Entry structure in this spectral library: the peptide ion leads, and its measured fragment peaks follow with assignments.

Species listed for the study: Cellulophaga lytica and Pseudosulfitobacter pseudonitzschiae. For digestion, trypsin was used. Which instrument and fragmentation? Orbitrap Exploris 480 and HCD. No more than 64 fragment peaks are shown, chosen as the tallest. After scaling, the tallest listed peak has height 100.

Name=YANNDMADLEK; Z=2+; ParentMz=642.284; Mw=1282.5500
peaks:
129.1023 / 25 y1-H2O
130.0863 / 8 y1-NH3
136.0757 / 100 imm Y
147.1129 / 19 y1
169.1336 / 3
184.0722 / 3
186.0874 / 4 internal AN
207.1130 / 56 a2
212.0668 / 3
215.1392 / 3 internal LE-CO
229.0936 / 5 internal NN
235.1080 / 27 b2
240.1343 / 5
243.1335 / 3 internal LE
258.1453 / 6 y2-H2O
260.1974 / 9
276.1559 / 7 y2
329.1824 / 4
344.1205 / 5 internal NND
349.1516 / 5 b3
371.2307 / 5 y3-H2O
389.2400 / 17 y3
455.2123 / 3
457.2788 / 4
504.2674 / 20 y4
508.2050 / 4
512.7914 / 4
516.7186 / 3 y9-NH3++
521.7452 / 4
543.7271 / 3
552.3502 / 7
555.3386 / 3
561.1902 / 4 b5-NH3
568.3023 / 3
569.3303 / 4
570.3619 / 10
575.3044 / 28 y5
578.2193 / 3 b5
578.3353 / 5
633.3835 / 5
633.8785 / 9
661.2229 / 3
706.3445 / 26 y6
714.4033 / 29
821.3724 / 22 y7
827.4885 / 12
846.3635 / 7
895.5281 / 5
918.3849 / 4 y8-NH3
935.4155 / 26 y8
945.4063 / 4
955.5851 / 8
1015.4093 / 3
1024.5692 / 9
1032.4320 / 15 y9-NH3
1042.4858 / 6
1049.4583 / 49 y9
1060.4276 / 5
1084.6295 / 10
1103.4695 / 10 y10-NH3
1120.4932 / 26 y10
1131.4604 / 5
1137.6544 / 7
1155.6631 / 12
//
Conf.: 99%

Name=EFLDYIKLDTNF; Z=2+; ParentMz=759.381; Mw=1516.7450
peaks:
120.0808 / 87 imm F
129.1023 / 16
136.0757 / 14 imm Y
166.0864 / 17 y1
216.0981 / 6 internal TN
217.0806 / 7 internal DT
229.1186 / 19 internal LD
231.1130 / 21
233.1656 / 6
242.1871 / 6 internal IK
246.0772 / 5
249.1236 / 100 a2
251.1033 / 6 internal DY-CO
259.1073 / 18 b2-H2O
263.1013 / 9 y2-NH3
277.1186 / 54 b2
279.0974 / 9 internal DY
280.1291 / 13 y2
344.1981 / 5
357.2137 / 8 internal KLD
372.1917 / 18 b3-H2O
376.1889 / 7 internal FLD
390.2014 / 5 b3
392.1823 / 20 internal LDY
441.2114 / 10
458.2635 / 9 internal KLDT
482.3072 / 5
487.2182 / 37 b4-H2O
505.2283 / 8 b4
555.2847 / 7
572.3071 / 8
573.2883 / 11
622.2909 / 6
633.3610 / 15
640.3012 / 5
650.2765 / 15 b5-H2O
668.2844 / 8
686.3724 / 6
719.3694 / 5 y6-H2O
720.3587 / 17 y6-NH3
737.3834 / 39 y6
746.4387 / 7
748.3870 / 9
781.3822 / 5 b6
831.4310 / 5
833.4385 / 7 y7-NH3
849.4463 / 9
850.4640 / 29 y7
861.4771 / 7
962.5072 / 5
963.4904 / 6
964.4656 / 8
996.5096 / 6 y8-NH3
1004.5509 / 8 b8-H2O
1013.5314 / 20 y8
1077.5499 / 6
1111.5426 / 8
1119.5808 / 6 b9-H2O
1128.5586 / 29 y9
1137.5566 / 8
1224.6206 / 6 y10-NH3
1241.6400 / 17 y10
1335.6553 / 7 b11-NH3
1353.6624 / 12
//
Conf.: 99%

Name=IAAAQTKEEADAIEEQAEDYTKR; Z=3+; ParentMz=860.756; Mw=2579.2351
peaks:
101.0711 / 9 imm Q
129.1023 / 15
157.1334 / 17 a2
175.1189 / 19 y1
185.1285 / 30 b2
185.1630 / 8
229.1184 / 52
242.1506 / 10
256.1658 / 24 b3
327.2029 / 11 b4
328.1866 / 57
441.2708 / 11
456.2487 / 8
497.2408 / 8 y8-NH3++
561.2637 / 11 y9-H2O++
564.7803 / 25 b11++
565.2805 / 25 b11++ M+1
567.3266 / 25 y4
591.7945 / 9 b12-NH3++
600.3190 / 19
600.8012 / 26
601.3134 / 11
621.2750 / 13
634.7893 / 10 y10++
635.2927 / 11 y10++ M+1
657.3447 / 9
682.3558 / 20 y5
691.8308 / 8
776.0366 / 11
799.7174 / 20
811.3954 / 35 y6
823.3936 / 14
833.3568 / 100
851.9178 / 11
855.0895 / 15 prec-NH3+++
882.4341 / 52 y7
949.4264 / 10
980.4275 / 12
1006.4926 / 12
1010.4894 / 28 y8
1013.4857 / 20
1015.4714 / 10
1037.4492 / 39
1064.0090 / 23
1064.4972 / 18
1119.5254 / 12
1128.0391 / 12
1128.5439 / 21 b11
1139.5385 / 32 y9
1152.4774 / 41
1163.5443 / 11
1170.5660 / 8
1199.0769 / 15
1199.5833 / 43 b12
1234.5853 / 8
1251.5675 / 8 y10-NH3
1263.5122 / 13
1268.5787 / 36 y10
1269.5785 / 38 y10 M+1
1280.5305 / 38
1312.6702 / 8 b13
1313.6953 / 10
1393.6310 / 9
1394.6338 / 11
//
Conf.: 99%